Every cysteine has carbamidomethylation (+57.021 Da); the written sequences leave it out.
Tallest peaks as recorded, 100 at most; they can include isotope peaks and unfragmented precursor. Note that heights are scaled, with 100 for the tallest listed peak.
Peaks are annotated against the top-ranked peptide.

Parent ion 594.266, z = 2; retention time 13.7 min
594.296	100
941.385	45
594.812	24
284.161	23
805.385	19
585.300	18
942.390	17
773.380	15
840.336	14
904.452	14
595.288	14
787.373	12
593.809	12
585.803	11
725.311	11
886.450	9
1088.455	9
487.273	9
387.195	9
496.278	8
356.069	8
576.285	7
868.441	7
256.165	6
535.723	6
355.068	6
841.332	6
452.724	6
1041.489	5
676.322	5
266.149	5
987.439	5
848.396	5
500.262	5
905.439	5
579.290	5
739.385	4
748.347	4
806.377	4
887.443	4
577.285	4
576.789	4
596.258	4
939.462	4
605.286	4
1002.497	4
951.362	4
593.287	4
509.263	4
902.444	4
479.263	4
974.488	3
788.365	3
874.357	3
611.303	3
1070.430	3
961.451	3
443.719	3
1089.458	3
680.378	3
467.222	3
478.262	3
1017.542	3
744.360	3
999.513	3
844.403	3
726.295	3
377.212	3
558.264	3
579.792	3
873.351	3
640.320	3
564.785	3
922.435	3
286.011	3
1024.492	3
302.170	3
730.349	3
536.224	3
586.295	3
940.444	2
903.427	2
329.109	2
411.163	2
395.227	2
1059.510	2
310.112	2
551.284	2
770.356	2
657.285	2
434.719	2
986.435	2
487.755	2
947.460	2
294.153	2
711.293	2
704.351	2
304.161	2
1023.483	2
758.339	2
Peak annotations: 304.161 = y2 +ER, 467.222 = y3 +Y, 596.258 = y4 +E, 725.311 = y5 +E, 840.336 = y6 +D, 941.385 = y7 +T, 1088.455 = y8 +F, 1070.430 = y8-18, 535.723 = y8-18(2+), 536.224 = y8-18(2+) M+1, 841.332 = y6 M+1, 942.390 = y7 M+1, 1089.458 = y8 M+1
Likeliest peptide: VFTDEEYER
ID confidence: 99%
Matched intensity: 19%
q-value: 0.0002
Neutral mass: 1186.517 Da

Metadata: Organism(s): Myxococcus xanthus. Experimental condition: material: cells; treatment: biotin 100 µM and cephalexin 35 µg/ml; time: 4 h; medium: 1% CTT liquid medium; extract: streptavidin enrichment of biotinylated proteins, on-bead tryptic digest. Protease for the digest: trypsin. Instrument and fragmentation method: Orbitrap Exploris 480, HCD.